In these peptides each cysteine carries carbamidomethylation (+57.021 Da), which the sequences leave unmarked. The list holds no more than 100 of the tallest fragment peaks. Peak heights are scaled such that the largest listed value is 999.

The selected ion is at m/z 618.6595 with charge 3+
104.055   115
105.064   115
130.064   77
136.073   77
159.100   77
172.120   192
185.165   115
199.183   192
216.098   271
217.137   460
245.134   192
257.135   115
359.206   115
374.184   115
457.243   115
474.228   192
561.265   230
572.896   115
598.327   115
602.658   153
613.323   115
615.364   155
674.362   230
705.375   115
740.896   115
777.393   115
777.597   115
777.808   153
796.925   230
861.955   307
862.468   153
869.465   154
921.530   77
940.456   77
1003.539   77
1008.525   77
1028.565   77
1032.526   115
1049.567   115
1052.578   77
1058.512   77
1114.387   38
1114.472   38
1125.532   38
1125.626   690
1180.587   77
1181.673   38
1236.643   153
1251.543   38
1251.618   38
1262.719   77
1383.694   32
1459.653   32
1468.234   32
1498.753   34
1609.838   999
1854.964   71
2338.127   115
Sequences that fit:
#1 MIEAFHPLLQLSDSPR (prob. 99%)
Mods: none
Calculated monoisotopic mass: 1852.9506 Da
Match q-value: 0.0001
Protein match: Short-chain dehydrogenase/reductase (CEY00_Acc09106, A0A2R6RA05)
Location: 150-165
Precursor neutral mass: 1852.957 Da
Stretches of unproven order: F5-H6, Q10-L11, S14-R16
Assignments:
359.206 → y3
474.228 → y4
561.265 → y5
1028.565 → y9
1125.626 → y10
705.375 → y12(2+)
740.896 → y13(2+)
1609.838 → y14
861.955 → y15(2+)
245.134 → b2
1052.578 → b9
217.137 → a2
104.055 → immonium M

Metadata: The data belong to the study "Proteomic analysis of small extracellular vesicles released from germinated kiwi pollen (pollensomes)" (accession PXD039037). The sample analysed here came from Actinidia chinensis. The sample: material: extracellular vesicles from pollen; treatment: germinated pollen; medium: germination medium (10% sucrose, boric acid, calcium nitrate). Proteolysis: trypsin. Acquired on TripleTOF 6600.